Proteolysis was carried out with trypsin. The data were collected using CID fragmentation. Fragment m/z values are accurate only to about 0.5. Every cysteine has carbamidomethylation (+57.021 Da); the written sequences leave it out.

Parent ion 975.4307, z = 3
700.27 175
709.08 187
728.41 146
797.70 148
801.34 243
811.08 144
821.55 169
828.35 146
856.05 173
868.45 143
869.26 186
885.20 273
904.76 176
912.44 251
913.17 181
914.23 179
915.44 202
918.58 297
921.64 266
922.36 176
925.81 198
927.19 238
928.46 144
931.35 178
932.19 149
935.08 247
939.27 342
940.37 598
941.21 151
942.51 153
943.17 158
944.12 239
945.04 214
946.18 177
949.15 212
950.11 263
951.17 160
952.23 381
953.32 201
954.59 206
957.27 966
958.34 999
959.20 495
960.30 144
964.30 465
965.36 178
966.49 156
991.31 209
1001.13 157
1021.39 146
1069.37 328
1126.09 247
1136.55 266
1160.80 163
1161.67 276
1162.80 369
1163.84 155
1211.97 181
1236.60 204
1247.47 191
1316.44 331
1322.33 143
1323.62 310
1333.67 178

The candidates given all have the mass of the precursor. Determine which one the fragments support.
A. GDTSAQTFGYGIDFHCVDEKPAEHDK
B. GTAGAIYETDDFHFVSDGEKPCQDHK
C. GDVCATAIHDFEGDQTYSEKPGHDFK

It's C: GDVCATAIHDFEGDQTYSEKPGHDFK. b and y ions matched to peaks: 5 for A, 6 for B and 13 for C.

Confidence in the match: 0.99
Fragment matches:
* 700.27 = y6
* 828.35 = y7
* 957.27 = y8
* 943.17 = y16^2
* 1069.37 = y18^2
* 1316.44 = b12 or b24^2